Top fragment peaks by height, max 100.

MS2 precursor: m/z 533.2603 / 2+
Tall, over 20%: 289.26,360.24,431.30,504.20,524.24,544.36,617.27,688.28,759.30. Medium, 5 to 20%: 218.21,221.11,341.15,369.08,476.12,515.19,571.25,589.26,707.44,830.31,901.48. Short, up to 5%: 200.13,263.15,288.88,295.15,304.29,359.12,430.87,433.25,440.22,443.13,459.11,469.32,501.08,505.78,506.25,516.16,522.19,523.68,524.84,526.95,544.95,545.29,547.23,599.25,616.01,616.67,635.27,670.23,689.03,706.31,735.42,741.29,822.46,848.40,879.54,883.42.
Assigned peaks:
y5+	431.30
y6+	544.36
b5-H2O+	504.20
b6-H2O+	617.27
precursor-H2O++	524.24
y4+	360.24
b7-H2O+	688.28
b8-H2O+	759.30
y3+	289.26
y7+	707.44
b9-H2O+	830.31
y2+	218.21
b4-H2O+	341.15
b10-H2O+	901.48
b6+	635.27
b9+	848.40
b4+	359.12
y9+	879.54
b5+	522.19
Sequences that fit:
1. EGGDYIAAAAK, 99%
Formula: C46H72N12O17
Theoretical neutral mass: 1064.5138 Da
Precursor error: -7.3 ppm
Bond coverage: 7 of 10
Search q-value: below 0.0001
From protein: Uncharacterized protein (AB1Y20_011558, A0AB34IJH0)
Organism: Prymnesium parvum
Measured neutral mass: 1064.506 Da
Residues the ladder does not order: E1-G2, G3-D4, A10-K11

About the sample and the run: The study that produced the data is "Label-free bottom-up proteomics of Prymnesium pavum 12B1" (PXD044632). Sample from Prymnesium parvum. Sample conditions: strain: 12B1; material: lyophilized cell pellet; extract: tryptic peptides (urea/SDS lysate). Peptides were generated by digestion with trypsin. Fragment spectra were generated by CID and measured on Orbitrap Fusion. The fragment scans are low resolution (about ±0.5 m/z).